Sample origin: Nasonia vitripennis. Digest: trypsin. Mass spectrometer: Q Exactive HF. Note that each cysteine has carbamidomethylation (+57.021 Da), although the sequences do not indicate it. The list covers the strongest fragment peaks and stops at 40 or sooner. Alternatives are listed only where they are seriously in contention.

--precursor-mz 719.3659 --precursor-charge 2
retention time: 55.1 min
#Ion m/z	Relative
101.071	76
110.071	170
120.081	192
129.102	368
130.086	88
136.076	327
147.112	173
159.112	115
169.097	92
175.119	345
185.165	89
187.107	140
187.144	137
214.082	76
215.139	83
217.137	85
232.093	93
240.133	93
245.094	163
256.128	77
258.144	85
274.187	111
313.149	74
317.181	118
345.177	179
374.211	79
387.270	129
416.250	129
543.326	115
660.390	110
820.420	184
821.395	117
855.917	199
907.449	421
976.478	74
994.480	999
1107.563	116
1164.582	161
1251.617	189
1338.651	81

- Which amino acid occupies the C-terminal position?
  Arginine, i.e. R.

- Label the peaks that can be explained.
  175.12 y1 +R; 274.19 y2 +V; 387.27 y3 +L; 660.39 y5 +CL; 820.42 y6 +C; 907.45 y7 +S; 994.48 y8 +S; 1107.56 y9 +L; 1164.58 y10 +G; 1251.62 y11 +S; 1338.65 y12 +S; 187.11 b2 +VS; 976.48 y8-H2O; 169.10 b2-H2O; 256.13 b3-H2O; 313.15 b4-H2O; 159.11 a2; 214.08 int SSG-H2O; 232.09 int SSG; 240.13 int SGL-H2O; 258.14 int SGL; 345.18 int SSGL

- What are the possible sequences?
  VSSGLSSCCLLVR
Chance of being right: 99%

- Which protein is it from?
  Dimethylargininase (100116388, A0A7M7LL68), residues 267 to 279.

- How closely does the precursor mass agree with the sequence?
  Expected m/z 719.3631; deviation +3.9 ppm.